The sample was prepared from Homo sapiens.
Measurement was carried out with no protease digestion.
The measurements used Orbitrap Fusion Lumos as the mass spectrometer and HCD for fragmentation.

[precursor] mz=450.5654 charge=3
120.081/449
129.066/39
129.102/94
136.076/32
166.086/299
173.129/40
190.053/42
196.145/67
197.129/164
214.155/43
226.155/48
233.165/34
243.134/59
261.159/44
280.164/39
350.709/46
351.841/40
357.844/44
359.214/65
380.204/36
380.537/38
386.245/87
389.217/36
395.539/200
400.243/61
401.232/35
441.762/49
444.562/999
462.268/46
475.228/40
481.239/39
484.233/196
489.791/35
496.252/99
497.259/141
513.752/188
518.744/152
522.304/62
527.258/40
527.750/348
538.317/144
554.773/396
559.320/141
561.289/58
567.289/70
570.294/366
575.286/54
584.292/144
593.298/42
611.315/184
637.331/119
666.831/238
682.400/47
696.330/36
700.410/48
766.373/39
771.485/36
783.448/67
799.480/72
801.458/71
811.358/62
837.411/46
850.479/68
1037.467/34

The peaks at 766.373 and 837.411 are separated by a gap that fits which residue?
That is a gap of 71.038, so it matches alanine (A) (residue mass 71.037).

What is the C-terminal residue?
Phenylalanine (F).

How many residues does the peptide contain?
11 residues.

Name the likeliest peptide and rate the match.
- QIDRAEDRSIF (99%)

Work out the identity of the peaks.
parent-18^3: 444.56
imm F: 120.08
y9^2: 554.77
b9-17^2: 527.75
y1: 166.09
b8-17^2: 484.23
y10^2: 611.32
b10-17^2: 584.29
y8^2: 497.26
y5: 637.33
b4-17: 496.25
b5-17: 567.29
y4: 522.30
b7-17: 811.36
y7: 837.41
y2-18: 261.16
a2: 214.16
b9-18^2: 527.26
y6: 766.37
b6-17: 696.33

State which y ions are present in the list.
y1, y4, y5, y6, y7, y8, y9 and y10.